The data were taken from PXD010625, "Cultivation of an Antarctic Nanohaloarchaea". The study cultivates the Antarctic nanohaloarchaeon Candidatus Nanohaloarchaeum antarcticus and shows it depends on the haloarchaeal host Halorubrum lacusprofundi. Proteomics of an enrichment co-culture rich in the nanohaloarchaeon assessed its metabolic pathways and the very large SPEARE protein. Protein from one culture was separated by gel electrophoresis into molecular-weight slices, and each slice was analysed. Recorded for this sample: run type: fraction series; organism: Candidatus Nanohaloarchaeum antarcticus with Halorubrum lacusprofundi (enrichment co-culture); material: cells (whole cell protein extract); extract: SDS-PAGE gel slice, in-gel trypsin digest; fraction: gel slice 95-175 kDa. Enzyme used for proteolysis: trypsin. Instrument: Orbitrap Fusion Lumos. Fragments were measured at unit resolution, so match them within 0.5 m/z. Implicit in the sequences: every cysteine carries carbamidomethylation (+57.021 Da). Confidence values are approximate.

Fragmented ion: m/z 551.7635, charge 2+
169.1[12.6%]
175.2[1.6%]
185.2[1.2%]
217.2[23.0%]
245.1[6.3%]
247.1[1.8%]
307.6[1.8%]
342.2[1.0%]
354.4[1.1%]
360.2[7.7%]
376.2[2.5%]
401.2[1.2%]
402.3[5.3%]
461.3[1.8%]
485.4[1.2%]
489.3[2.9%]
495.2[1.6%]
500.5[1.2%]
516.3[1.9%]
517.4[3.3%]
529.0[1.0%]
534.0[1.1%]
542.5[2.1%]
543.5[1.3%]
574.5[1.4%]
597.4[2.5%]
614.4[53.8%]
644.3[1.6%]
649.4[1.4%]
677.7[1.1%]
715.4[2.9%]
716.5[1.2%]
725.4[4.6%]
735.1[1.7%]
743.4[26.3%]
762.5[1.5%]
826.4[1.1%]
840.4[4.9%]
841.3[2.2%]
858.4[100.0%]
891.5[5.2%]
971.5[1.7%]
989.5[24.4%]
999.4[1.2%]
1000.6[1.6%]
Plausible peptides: {"LMDEPDNIR": "firm"}
Mods: none; Formula: C45H75N13O17S; Calculated mass: 1101.5125 Da; Precursor error: -0.0 ppm; Bond coverage: 7 of 8; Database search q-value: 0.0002; Order taken from the database: N7-I8
Fragment assignments:
175.2  y1
402.3  y3
517.4  y4
614.4  y5
743.4  y6
858.4  y7
989.5  y8
245.1  b2
360.2  b3
489.3  b4
597.4  y5-17
725.4  y6-18
840.4  y7-18
217.2  a2
841.3  y7-18 13C